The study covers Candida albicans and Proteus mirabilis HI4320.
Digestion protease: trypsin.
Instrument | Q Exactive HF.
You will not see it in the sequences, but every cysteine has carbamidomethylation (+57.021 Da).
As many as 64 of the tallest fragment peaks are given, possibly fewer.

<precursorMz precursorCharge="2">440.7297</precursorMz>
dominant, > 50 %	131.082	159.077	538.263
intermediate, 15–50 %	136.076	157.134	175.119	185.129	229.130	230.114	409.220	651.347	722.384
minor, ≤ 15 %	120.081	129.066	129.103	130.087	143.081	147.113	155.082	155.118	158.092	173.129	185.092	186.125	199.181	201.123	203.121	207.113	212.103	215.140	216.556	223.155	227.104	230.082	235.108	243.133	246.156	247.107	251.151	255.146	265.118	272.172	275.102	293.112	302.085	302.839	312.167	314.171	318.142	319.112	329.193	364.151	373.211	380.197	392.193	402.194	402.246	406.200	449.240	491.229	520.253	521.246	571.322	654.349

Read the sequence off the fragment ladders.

Precursor (2+) at m/z 440.7297: neutral mass 879.445 Da.

y series, C-terminal residue first, counted from water plus a proton (19.018):
y1 175.119: +156.101 = R
y2 246.156: +71.037 = A
y3 409.220: +163.064 = Y
y4 538.263: +129.043 = E
y5 651.347: +113.084 = L/I
y6 722.384: +71.037 = A
End of the y ladder to MH+: 158.07 = a gap (could be A + S, or G + T, in either order)

Stepping through the b ions from the N-terminus, beginning from a proton (1.007):
b2 159.077: +158.070 = a gap (could be A + S, or G + T, in either order)
b3 230.114: +71.037 = A

Reading, N- to C-terminus: {158.070}ALEYAR (unresolved stretches are given as masses). Each L may be isoleucine.

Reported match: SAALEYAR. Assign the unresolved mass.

- SA: calculated 158.069, observed 158.070
Whole peptide: calculated 879.445 Da, measured 879.445.

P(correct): 0.99
Interpreted peaks: a2 = 131.082; b2 = 159.077; y4 = 538.263; y6 = 722.384; y1 = 175.119; y3 = 409.220; y5 = 651.347; Y immonium = 136.076; int. AL-CO = 157.134; b3 = 230.114; y2-NH3 = 229.130; int. AL = 185.129; y1-NH3 = 158.092; y3-NH3 = 392.193; y2 = 246.156; int. LE = 243.133; y4-H2O = 520.253; int. EY-CO = 265.118; int. ALE = 314.171; int. YA = 235.108; int. LE-CO = 215.140; int. YA-CO = 207.113; int. EY = 293.112; int. LEY = 406.200; b3-H2O = 212.103; int. EYA = 364.151; int. AA = 143.081; int. EY-H2O = 275.102